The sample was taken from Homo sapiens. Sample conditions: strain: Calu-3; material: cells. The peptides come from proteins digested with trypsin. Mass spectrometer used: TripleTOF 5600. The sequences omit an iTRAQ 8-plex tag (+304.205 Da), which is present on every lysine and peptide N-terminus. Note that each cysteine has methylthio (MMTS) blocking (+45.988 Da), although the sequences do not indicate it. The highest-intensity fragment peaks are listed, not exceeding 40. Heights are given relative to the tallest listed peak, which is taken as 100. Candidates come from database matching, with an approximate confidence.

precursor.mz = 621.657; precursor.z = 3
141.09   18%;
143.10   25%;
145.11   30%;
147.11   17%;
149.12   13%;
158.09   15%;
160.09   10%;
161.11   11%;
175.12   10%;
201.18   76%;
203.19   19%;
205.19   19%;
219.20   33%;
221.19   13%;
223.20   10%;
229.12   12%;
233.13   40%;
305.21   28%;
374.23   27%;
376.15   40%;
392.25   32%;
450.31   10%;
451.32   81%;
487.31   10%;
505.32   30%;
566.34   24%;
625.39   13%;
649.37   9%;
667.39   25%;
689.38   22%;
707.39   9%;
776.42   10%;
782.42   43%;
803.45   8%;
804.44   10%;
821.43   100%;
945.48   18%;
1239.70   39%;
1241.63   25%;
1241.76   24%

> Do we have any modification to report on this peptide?
Negative.

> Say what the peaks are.
451.32 is y_1 +K, 566.34 is y_2 +D, 667.39 is y_3 +T, 782.42 is y_4 +D, 945.48 is y_5 +Y, 392.25 is b_1 +S, 707.39 is b_4 +IDS, 821.43 is b_5 +N, 689.38 is b_4-18, 376.15 is internal PYD, 305.21 is intact tag

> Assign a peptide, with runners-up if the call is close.
SIDSNPYDTDK, 0.99

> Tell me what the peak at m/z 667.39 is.
For m/z 667.39, the assignment is y_3: the last 3 residues (TDK), charge 1+.

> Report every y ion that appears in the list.
y1, y2, y3, y4 and y5.

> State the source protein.
Vesicle-fusing ATPase (NSF, P46459), residues 106 to 116.

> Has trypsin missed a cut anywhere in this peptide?
Zero.